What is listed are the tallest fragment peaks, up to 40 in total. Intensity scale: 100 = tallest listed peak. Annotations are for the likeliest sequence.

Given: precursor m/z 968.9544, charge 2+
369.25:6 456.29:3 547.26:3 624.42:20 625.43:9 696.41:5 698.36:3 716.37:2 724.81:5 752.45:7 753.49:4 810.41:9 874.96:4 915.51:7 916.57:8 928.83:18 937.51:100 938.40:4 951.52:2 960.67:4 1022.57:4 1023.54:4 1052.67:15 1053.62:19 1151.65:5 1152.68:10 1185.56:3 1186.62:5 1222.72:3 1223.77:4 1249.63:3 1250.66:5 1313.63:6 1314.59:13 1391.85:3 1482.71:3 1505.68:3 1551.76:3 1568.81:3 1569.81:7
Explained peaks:
369.25 y3
456.29 y4
547.26 b5
624.42 y6
625.43 y6 isotope
698.36 b7-NH3
752.45 y7
753.49 y7 isotope
915.51 y8
1022.57 b10
1052.67 y9
1151.65 y10
1185.56 b11
1222.72 y11
1313.63 b12
1551.76 b15-NH3
1568.81 b15
ID: (ac)-M(ox)EGNGPAAVHYQPASPPR (0.99)
Mods: acetylation on the N-terminus and oxidation on M1; Elemental formula: C83H125N25O27S; Error: +2.3 ppm; Matched intensity: 30%; Cleavages seen: 9 of 17; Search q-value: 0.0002; Source protein: Protein N-terminal glutamine amidohydrolase (NTAQ1, Q96HA8); Location: 1-18; Taxon: Homo sapiens; Order not fixed by the main ion series: M1-G5, P6-A7, P13-A14, P16-R18

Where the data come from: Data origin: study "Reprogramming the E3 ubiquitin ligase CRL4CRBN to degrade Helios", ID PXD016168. Sample source (organism): Homo sapiens. Experimental condition: run type: fraction series; strain: Jurkat; material: cells; health: T-cell acute lymphoblastic leukemia cell line; time: 4 hours; tmt channels: vehicle (DMSO) x3, ALV1 1 µM, ALV2 1 µM; fraction: 20. The protease used was trypsin. Instrument: Orbitrap Fusion Lumos, CID. The fragment scans are low resolution (about ±0.5 m/z).